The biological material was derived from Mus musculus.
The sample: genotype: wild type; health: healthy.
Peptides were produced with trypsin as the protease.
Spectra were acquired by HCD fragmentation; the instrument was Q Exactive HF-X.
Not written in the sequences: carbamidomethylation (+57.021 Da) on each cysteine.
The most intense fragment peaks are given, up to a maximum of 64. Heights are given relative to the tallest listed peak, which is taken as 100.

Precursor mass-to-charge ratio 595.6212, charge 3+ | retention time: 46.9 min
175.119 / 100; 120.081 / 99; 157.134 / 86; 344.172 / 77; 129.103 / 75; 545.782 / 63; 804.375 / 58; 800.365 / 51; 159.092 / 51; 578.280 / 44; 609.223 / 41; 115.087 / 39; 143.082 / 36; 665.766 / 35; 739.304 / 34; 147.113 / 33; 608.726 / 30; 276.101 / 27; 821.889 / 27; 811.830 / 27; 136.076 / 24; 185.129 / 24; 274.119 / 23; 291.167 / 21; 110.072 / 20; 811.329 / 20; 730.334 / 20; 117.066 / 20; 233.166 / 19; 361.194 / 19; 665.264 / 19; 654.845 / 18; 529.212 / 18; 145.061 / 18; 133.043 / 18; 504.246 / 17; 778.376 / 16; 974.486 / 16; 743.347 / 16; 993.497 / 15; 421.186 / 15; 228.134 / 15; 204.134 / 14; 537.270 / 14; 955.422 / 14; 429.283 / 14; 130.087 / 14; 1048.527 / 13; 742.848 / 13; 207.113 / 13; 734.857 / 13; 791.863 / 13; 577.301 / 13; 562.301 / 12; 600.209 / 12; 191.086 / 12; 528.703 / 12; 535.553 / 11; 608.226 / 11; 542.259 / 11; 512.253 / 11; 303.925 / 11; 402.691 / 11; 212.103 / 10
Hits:
1. AASSCFLMACEKPGKK - good
Formula: C75H125N21O23S3
Monoisotopic mass: 1783.8419 Da
Mass error: -0.1 ppm
Explained intensity: 25%
Organism: Mus musculus
Measured neutral mass: 1783.842 Da
Residues whose order the peaks leave open: F6-L7, M8-K12, P13-K15
Peak labels:
175.119 / 100 <?>; 120.081 / 99 <imm. F>; 157.134 / 86 <?>; 344.172 / 77 <?>; 129.103 / 75 <y1-H2O>; 545.782 / 63 <?>; 804.375 / 58 <?>; 800.365 / 51 <?>; 159.092 / 51 <?>; 578.280 / 44 <?>; 609.223 / 41 <?>; 115.087 / 39 <a2>; 143.082 / 36 <b2>; 665.766 / 35 <?>; 739.304 / 34 <?>; 147.113 / 33 <y1>; 608.726 / 30 <?>; 276.101 / 27 <?>; 821.889 / 27 <y14²⁺>; 811.830 / 27 <?>; 136.076 / 24 <?>; 185.129 / 24 <?>; 274.119 / 23 <?>; 291.167 / 21 <?>; 110.072 / 20 <?>; 811.329 / 20 <?>; 730.334 / 20 <?>; 117.066 / 20 <?>; 233.166 / 19 <?>; 361.194 / 19 <?>; 665.264 / 19 <?>; 654.845 / 18 <y11²⁺>; 529.212 / 18 <?>; 145.061 / 18 <?>; 133.043 / 18 <imm. C(cam)>; 504.246 / 17 <?>; 778.376 / 16 <y13²⁺>; 974.486 / 16 <?>; 743.347 / 16 <?>; 993.497 / 15 <?>; 421.186 / 15 <?>; 228.134 / 15 <?>; 204.134 / 14 <?>; 537.270 / 14 <?>; 955.422 / 14 <?>; 429.283 / 14 <y4>; 130.087 / 14 <y1-NH3>; 1048.527 / 13 <y9>; 742.848 / 13 <?>; 207.113 / 13 <?>; 734.857 / 13 <y12²⁺>; 791.863 / 13 <?>; 577.301 / 13 <?>; 562.301 / 12 <?>; 600.209 / 12 <?>; 191.086 / 12 <?>; 528.703 / 12 <?>; 535.553 / 11 <?>; 608.226 / 11 <?>; 542.259 / 11 <?>; 512.253 / 11 <?>; 303.925 / 11 <?>; 402.691 / 11 <?>; 212.103 / 10 <b3-H2O>